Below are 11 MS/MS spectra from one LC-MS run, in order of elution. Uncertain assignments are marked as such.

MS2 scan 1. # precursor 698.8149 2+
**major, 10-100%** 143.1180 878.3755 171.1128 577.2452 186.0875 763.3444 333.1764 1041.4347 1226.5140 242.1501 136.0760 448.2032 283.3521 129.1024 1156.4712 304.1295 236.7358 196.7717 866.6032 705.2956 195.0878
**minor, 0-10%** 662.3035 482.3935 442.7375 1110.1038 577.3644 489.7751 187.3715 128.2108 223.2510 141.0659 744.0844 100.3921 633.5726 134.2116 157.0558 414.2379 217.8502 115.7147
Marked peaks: 129.10: y_1-H2O, 136.08: immonium Y, 143.12: a_2, 171.11: b_2, 186.09: internal AN, 242.15: b_3, 333.18: y_3, 448.20: y_4, 577.25: y_5, 763.34: y_7, 878.38: y_8, 1041.43: y_9, 1226.51: y_11
Peptide call: AVANYDSVEDGEK
How sure: confident
Formula: C58H89N15O25; Protein: Peroxisomal multifunctional enzyme type 2 (hsd17b4, A0A8C4I4R0)

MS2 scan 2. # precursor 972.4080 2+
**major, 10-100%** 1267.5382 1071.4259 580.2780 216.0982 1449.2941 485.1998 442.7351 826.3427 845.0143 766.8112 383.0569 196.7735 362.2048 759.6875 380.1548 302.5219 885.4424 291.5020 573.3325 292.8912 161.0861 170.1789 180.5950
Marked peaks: 216.10: internal TN, 362.20: y_3, 485.20: b_5-H2O, 580.28: y_5, 826.34: y_7, 1071.43: y_10, 1267.54: y_12
Peptide call: EATNSSSPVGGMMDSMSQK
How sure: probable
Formula: C75H126N22O32S3

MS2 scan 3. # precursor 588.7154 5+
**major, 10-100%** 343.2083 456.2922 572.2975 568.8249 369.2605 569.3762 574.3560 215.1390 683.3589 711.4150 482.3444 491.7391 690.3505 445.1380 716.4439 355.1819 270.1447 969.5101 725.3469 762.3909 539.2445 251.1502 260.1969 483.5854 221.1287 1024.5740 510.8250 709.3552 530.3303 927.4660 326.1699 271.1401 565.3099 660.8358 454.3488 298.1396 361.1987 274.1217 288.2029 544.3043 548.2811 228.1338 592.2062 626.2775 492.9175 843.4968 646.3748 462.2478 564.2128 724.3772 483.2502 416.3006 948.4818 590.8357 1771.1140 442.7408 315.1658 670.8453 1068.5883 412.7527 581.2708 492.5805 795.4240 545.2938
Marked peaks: 228.13: internal GVA, 260.20: y_2, 271.14: internal VNG, 315.17: internal SNI, 355.18: b_6²⁺, 412.75: y_7²⁺, 483.25: b_4-H2O, 491.74: b_8²⁺, 492.58: b_13³⁺, 492.92: b_13³⁺ iso1, 544.30: a_5, 548.28: b_9²⁺, 572.30: b_5, 574.36: y_5, 590.84: y_11²⁺, 660.84: b_12-H2O²⁺, 709.36: b_6, 711.42: y_6, 1024.57: y_9
Peptide call: RVNMAHLC[+57.0215]IVGSHAVNGVAEIHSNIIK
How sure: probable
Formula: C126H211N41O36S2; Protein: Alpha-1,4 glucan phosphorylase (pygl, A0A8C4IMS3)

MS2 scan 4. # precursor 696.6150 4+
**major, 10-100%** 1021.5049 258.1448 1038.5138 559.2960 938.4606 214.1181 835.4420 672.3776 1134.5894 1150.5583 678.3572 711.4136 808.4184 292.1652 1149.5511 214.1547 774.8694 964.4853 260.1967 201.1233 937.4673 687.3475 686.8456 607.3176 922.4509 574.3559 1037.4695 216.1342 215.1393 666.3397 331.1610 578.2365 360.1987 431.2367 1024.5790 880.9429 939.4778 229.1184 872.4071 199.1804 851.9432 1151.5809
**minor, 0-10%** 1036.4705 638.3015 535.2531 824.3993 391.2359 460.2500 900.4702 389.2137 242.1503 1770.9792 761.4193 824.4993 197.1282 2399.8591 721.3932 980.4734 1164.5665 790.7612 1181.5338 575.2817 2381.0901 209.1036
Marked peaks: 214.12: b_2, 260.20: y_2, 574.36: y_5, 666.34: b_6, 711.41: y_6, 824.50: y_7, 980.47: b_19²⁺, 1024.58: y_9, 1038.51: b_9, 1164.57: b_11-H2O
Peptide call: VNMAHLC[+57.0215]IVGSHAVNGVAEIHSNIIK
How sure: probable
Formula: C120H199N37O35S2; Protein: Alpha-1,4 glucan phosphorylase (pygl, A0A8C4IMS3)

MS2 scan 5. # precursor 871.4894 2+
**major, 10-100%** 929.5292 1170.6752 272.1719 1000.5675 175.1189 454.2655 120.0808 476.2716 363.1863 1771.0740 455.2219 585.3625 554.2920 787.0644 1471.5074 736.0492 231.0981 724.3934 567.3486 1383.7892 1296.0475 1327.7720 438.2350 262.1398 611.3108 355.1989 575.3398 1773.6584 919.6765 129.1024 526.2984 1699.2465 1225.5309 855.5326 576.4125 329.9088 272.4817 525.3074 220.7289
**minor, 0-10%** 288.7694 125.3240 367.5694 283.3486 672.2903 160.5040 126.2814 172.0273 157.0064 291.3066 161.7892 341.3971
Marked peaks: 129.10: y_1-H2O, 262.14: y_2, 355.20: internal PGTV, 363.19: y_3, 454.27: internal PGTVV, 455.22: b_6-H2O, 476.27: y_4, 554.29: b_7-H2O, 567.35: internal PGTVVI, 575.34: y_5, 611.31: b_8-H2O, 724.39: b_9-H2O, 929.53: y_9, 1000.57: y_10, 1170.68: y_12, 1383.79: y_15
Peptide call: LGTSGGVGLAPGTVVITDK
How sure: probable
Formula: C76H132N20O26

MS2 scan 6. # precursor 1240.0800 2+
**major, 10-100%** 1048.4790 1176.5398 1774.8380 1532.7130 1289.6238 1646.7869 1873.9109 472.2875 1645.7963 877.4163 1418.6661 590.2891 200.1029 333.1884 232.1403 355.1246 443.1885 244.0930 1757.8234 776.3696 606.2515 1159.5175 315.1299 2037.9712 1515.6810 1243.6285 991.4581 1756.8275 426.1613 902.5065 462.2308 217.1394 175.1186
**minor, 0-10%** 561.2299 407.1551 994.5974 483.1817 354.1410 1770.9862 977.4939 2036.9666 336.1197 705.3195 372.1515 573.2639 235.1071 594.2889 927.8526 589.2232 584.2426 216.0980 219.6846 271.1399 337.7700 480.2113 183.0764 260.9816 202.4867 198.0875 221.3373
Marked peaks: 175.12: y_1, 200.10: internal AQ, 216.10: a_3, 232.14: y_2, 235.11: internal AY, 244.09: b_3, 271.14: internal AQA, 315.13: internal DAQ, 333.19: y_3, 354.14: b_4-H2O, 355.12: b_4-NH3, 372.15: b_4, 426.16: b_5-NH3, 443.19: b_5, 462.23: y_4, 573.26: y_5-NH3, 589.22: b_6-NH3, 590.29: y_5, 606.25: b_6, 705.32: b_7, 776.37: y_6, 877.42: y_7, 991.46: y_8, 1048.48: y_9, 1159.52: y_10-NH3, 1176.54: y_10, 1289.62: y_11, 1418.67: y_12, 1515.68: y_13-NH3, 1532.71: y_13, 1645.80: y_14, 1646.79: y_14 iso1, 1756.83: y_15-H2O, 1757.82: y_15-NH3, 1774.84: y_15, 1873.91: y_16, 2036.97: y_17, 2037.97: y_17 iso1
Peptide call: GDAQAYVELNELQGNTWQETGR
How sure: confident
Formula: C105H159N31O39

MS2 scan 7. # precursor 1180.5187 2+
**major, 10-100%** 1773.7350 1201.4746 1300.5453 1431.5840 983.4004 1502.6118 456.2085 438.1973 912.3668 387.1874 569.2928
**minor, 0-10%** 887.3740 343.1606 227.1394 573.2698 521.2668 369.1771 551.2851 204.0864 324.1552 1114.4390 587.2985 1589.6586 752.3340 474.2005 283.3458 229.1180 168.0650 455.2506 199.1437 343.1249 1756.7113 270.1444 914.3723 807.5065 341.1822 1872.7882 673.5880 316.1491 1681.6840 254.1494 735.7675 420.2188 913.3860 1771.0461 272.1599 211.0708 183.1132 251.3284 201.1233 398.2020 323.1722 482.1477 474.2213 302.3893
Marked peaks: 183.11: internal SL-H2O, 201.12: internal SL, 229.12: internal LD, 254.15: b_3-H2O, 272.16: b_3, 316.15: internal LDS, 343.16: internal PSSA, 369.18: b_4-H2O, 387.19: b_4, 420.22: y_4, 456.21: b_5-H2O, 474.20: internal PSSAM, 474.22: b_5, 521.27: y_5, 569.29: b_6-H2O, 573.27: internal PSSAMV, 587.30: b_6, 752.33: y_7, 887.37: y_17²⁺, 912.37: y_8, 983.40: y_9, 1114.44: y_10, 1201.47: y_11, 1300.55: y_12, 1431.58: y_13, 1502.61: y_14, 1589.66: y_15, 1756.71: y_17-NH3, 1773.74: y_17
Peptide call: SALDSLPSSAMVSMAC[+57.0215]C[+57.0215]ATGSTR
How sure: confident
Formula: C92H158N28O36S4; Protein: Glycogen debranching enzyme (agla, A0A8C4DB78)

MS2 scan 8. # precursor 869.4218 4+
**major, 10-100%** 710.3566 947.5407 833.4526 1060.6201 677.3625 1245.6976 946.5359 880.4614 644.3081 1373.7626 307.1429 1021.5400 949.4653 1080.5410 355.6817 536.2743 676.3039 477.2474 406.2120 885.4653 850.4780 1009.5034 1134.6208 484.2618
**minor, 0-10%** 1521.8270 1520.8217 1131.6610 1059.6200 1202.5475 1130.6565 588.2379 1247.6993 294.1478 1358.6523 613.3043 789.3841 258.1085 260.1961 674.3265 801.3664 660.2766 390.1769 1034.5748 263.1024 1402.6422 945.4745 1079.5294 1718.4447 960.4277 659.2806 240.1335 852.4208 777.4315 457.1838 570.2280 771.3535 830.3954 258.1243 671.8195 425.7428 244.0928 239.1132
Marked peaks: 258.11: internal AEG, 355.68: y_6²⁺, 484.26: y_4, 613.30: y_5, 710.36: y_6, 880.46: y_8, 1009.50: y_9, 1080.54: y_10
Peptide call: SAFDSTM[+15.9949]ETMQYPQIHTIAIIAEGIPEAHTR
How sure: unlikely
Other candidates: SAFDSTMETM[+15.9949]QYPQIHTIAIIAEGIPEAHTR - unlikely
The site of the modification is ambiguous.
Looks chimeric with: SQFGANAILGVSLAVC[+57.0215]K (2+, m/z 867.96): 307.14: y_2, 406.21: y_3, 477.25: y_4, 676.30: b_7, 677.36: y_6, 789.38: b_8, 833.45: y_8, 946.54: y_9, 1059.62: y_10, 1130.66: y_11

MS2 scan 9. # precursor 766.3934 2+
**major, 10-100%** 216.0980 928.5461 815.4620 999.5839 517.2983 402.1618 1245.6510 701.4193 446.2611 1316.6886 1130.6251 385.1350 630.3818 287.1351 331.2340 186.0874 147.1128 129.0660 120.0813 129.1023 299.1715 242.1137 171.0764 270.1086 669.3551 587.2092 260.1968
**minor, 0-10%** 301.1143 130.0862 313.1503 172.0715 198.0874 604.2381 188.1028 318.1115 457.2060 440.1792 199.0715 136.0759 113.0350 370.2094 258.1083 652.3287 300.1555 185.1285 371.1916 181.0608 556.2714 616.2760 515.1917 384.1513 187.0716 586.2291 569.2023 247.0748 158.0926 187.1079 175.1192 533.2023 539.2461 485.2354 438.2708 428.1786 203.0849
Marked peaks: 129.10: y_1-H2O, 130.09: y_1-NH3, 147.11: y_1, 158.09: internal NA-CO, 185.13: internal AL, 186.09: internal NA, 187.07: internal AD, 188.10: a_2, 198.09: b_2-H2O, 199.07: b_2-NH3, 203.08: internal MA, 216.10: b_2, 247.07: internal DM, 258.11: internal ADA, 260.20: y_2, 270.11: b_3-NH3, 287.14: b_3, 299.17: internal ALN, 300.16: internal LAD, 301.11: internal NAD, 318.11: internal ADM, 331.23: y_3, 370.21: internal ALNA, 371.19: internal ALAD, 384.15: b_4-H2O, 385.14: b_4-NH3, 402.16: b_4, 446.26: y_4, 515.19: b_5-H2O, 517.30: y_5, 533.20: b_5, 586.23: b_6-H2O, 587.21: b_6-NH3, 604.24: b_6, 630.38: y_6, 701.42: y_7, 815.46: y_8, 928.55: y_9, 999.58: y_10, 1130.63: y_11, 1245.65: y_12, 1316.69: y_13
Peptide call: TNADMALNALADALK
How sure: confident
Formula: C64H110N18O23S

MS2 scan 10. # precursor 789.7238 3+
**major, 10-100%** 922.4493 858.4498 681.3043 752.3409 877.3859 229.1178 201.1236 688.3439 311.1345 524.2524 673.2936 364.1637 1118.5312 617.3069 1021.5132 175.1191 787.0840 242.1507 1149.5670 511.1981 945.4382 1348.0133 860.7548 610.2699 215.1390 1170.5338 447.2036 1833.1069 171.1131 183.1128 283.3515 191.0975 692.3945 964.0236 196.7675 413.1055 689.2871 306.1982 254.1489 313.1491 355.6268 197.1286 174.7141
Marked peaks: 201.12: a_2, 229.12: b_2, 242.15: internal LGA, 364.16: y_3, 447.20: y_4-CH4SO, 511.20: y_4, 610.27: y_5, 617.31: y_6-CH4SO, 681.30: y_6, 688.34: y_7-CH4SO, 752.34: y_7, 858.45: y_9-CH4SO, 922.45: y_9, 1021.51: y_10, 1149.57: y_12
Peptide call: VEPGSTC[+57.0215]AVFGLGAVGLAAVM[+15.9949]GC[+57.0215]K
How sure: probable
Formula: C101H167N27O32S3

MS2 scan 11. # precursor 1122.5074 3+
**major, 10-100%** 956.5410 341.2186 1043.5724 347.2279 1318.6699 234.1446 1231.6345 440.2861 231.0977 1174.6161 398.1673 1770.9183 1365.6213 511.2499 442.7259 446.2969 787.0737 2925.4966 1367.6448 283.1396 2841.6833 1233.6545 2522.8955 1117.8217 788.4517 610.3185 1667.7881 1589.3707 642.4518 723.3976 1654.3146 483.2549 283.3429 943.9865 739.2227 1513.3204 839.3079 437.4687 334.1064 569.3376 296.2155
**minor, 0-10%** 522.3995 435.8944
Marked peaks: 234.14: y_2, 283.14: internal PAN, 334.11: internal MSD, 341.22: b_3, 347.23: y_3, 398.17: internal PAND, 440.29: b_4, 446.30: y_4, 511.25: internal PANDL, 610.32: internal PANDLV, 788.45: y_7, 956.54: y_9, 1043.57: y_10, 1174.62: y_11, 1231.63: y_12, 1318.67: y_13, 1365.62: b_13, 1667.79: y_16
Peptide call: NILVSMGMADAFDMAMSDFSGMSPANDLVLSK
How sure: probable
Formula: C143H229N35O48S5

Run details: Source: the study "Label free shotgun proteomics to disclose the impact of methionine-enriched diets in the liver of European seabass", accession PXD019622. In terms of species, the sample is from Dicentrarchus labrax. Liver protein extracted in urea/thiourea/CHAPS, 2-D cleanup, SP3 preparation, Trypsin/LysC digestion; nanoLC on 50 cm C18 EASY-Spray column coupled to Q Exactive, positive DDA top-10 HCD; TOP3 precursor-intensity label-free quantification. Protease for the digest: trypsin. Recorded on Q Exactive.